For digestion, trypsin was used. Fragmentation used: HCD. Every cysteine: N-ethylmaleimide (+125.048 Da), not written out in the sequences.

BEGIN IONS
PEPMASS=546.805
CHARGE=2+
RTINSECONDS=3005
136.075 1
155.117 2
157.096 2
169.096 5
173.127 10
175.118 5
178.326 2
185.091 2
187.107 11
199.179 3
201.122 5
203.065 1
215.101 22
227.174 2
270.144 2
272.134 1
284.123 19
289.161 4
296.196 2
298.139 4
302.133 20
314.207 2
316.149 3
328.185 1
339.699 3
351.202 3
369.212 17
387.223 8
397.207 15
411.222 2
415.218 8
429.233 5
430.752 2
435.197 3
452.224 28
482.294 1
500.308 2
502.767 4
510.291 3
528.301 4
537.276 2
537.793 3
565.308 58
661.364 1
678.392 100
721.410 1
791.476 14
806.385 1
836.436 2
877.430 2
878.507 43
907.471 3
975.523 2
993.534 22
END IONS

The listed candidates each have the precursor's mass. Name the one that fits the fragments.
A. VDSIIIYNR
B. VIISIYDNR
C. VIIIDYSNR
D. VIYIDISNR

Option A. Matching the b and y ions to the spectrum gives 13 for A, 3 for B, 3 for C and 3 for D.

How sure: 99%
Peaks accounted for: 678.392 (y5), 565.308 (y4), 878.507 (y7), 452.224 (y3), 215.101 (b2), 993.534 (y8), 302.133 (b3), 284.123 (b3-H2O), 397.207 (b4-H2O), 791.476 (y6), 187.107 (a2), 173.127 (internal SI-CO), 415.218 (b4), 387.223 (a4), 429.233 (internal DSII), 201.122 (internal SI), 175.118 (y1), 528.301 (b5), 289.161 (y2), 298.139 (internal DSI-H2O), 316.149 (internal DSI), 339.699 (y5²⁺), 510.291 (b5-H2O), 199.179 (internal II-CO), 435.197 (y3-NH3), 430.752 (y7-H2O²⁺), 975.523 (y8-H2O), 314.207 (internal SII), 227.174 (internal II), 500.308 (a5), 296.196 (internal SII-H2O), 136.075 (Y immonium), 203.065 (internal DS), 272.134 (y2-NH3), 661.364 (y5-NH3)